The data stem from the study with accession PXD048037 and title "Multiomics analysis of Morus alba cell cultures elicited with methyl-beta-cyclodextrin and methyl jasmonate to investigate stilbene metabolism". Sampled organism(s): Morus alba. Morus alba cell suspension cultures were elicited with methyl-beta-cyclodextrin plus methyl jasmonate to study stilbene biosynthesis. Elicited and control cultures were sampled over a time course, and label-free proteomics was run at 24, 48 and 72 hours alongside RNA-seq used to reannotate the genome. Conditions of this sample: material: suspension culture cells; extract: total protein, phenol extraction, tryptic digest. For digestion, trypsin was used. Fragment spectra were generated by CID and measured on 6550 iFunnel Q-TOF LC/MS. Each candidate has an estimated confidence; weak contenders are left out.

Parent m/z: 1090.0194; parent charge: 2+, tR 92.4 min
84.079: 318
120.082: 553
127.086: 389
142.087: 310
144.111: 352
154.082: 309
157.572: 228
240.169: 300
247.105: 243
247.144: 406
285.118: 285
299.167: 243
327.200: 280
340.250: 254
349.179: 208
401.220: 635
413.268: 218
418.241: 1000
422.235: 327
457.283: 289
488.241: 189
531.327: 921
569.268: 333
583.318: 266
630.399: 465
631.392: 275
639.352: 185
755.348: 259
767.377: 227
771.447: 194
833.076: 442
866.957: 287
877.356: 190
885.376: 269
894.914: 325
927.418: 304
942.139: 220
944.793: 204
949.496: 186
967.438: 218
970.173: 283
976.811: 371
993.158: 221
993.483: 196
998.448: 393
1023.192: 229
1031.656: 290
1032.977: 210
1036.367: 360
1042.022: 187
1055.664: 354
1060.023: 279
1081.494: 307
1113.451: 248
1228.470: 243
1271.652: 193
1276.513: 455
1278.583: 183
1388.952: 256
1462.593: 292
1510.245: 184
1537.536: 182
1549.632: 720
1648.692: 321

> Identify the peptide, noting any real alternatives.
1. FVK(carb)LVSWYDNEWGYSSR (90%)

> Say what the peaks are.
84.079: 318 ?
120.082: 553 F immonium
127.086: 389 ?
142.087: 310 ?
144.111: 352 ?
154.082: 309 ?
157.572: 228 ?
240.169: 300 ?
247.105: 243 ?
247.144: 406 b2
285.118: 285 ?
299.167: 243 ?
327.200: 280 ?
340.250: 254 ?
349.179: 208 y3
401.220: 635 b3-NH3
413.268: 218 ?
418.241: 1000 b3
422.235: 327 ?
457.283: 289 ?
488.241: 189 ?
531.327: 921 b4
569.268: 333 y5
583.318: 266 ?
630.399: 465 b5
631.392: 275 ?
639.352: 185 ?
755.348: 259 y6
767.377: 227 ?
771.447: 194 ?
833.076: 442 ?
866.957: 287 ?
877.356: 190 ?
885.376: 269 ?
894.914: 325 ?
927.418: 304 ?
942.139: 220 ?
944.793: 204 ?
949.496: 186 ?
967.438: 218 ?
970.173: 283 ?
976.811: 371 ?
993.158: 221 ?
993.483: 196 ?
998.448: 393 y8
1023.192: 229 ?
1031.656: 290 ?
1032.977: 210 ?
1036.367: 360 ?
1042.022: 187 ?
1055.664: 354 ?
1060.023: 279 ?
1081.494: 307 precursor-NH3^2+
1113.451: 248 y9
1228.470: 243 ?
1271.652: 193 ?
1276.513: 455 y10
1278.583: 183 ?
1388.952: 256 ?
1462.593: 292 y11
1510.245: 184 ?
1537.536: 182 ?
1549.632: 720 y12
1648.692: 321 y13